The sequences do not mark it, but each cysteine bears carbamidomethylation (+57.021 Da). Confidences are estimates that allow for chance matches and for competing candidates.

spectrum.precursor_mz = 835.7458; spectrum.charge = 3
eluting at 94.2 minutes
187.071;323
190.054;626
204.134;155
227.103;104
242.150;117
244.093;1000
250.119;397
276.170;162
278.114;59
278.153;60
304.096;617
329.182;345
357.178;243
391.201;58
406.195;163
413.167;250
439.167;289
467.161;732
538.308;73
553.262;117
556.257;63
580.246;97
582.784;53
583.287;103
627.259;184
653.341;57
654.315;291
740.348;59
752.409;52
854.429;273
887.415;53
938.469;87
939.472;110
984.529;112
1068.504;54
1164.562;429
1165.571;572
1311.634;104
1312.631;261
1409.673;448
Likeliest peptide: [Acetyl]-M[Oxidation]NYLLGAFKPACNISITFSDGK (99%)
Formula: C112H173N27O34S2 | Calculated monoisotopic mass: 2504.2080 Da | Share of listed intensity explained: 53% | Bond coverage: 11 of 21 | Residues the ladder does not order: L5-K9, A11-I14, S15-I16, S19-D20, G21-K22
Matched peaks: 190.05 -> b1, 204.13 -> y2, 242.15 -> int LGA, 250.12 -> int NY-28, 276.17 -> int FK, 278.11 -> int NY, 304.10 -> b2, 391.20 -> int NYL, 406.20 -> y4, 439.17 -> a3, 467.16 -> b3, 553.26 -> y5, 556.26 -> int PACNI, 580.25 -> b4, 654.32 -> y6, 854.43 -> y8, 1312.63 -> y12, 1409.67 -> y13
Another precursor seems to contribute: DAGIFPEADVDLFMK (2+, m/z 834.40): 187.07 -> b2, 244.09 -> b3, 278.15 -> y2, 357.18 -> b4, 538.31 -> y4, 752.41 -> y6, 938.47 -> y8, 1164.56 -> y10, 1311.63 -> y11

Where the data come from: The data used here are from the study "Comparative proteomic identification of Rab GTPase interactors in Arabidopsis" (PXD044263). Source organism: Arabidopsis thaliana. Sample details: strain: Col-0; material: roots; treatment: naphthyl acetic acid; dose: 5 µM; time: 3 days after treatment (17 days growth); medium: 0.3x Murashige and Skoog, 1% sucrose, liquid; extract: anti-GFP co-immunoprecipitation of crosslinked microsomes. The proteins were cleaved with trypsin. The instrument used was Q Exactive.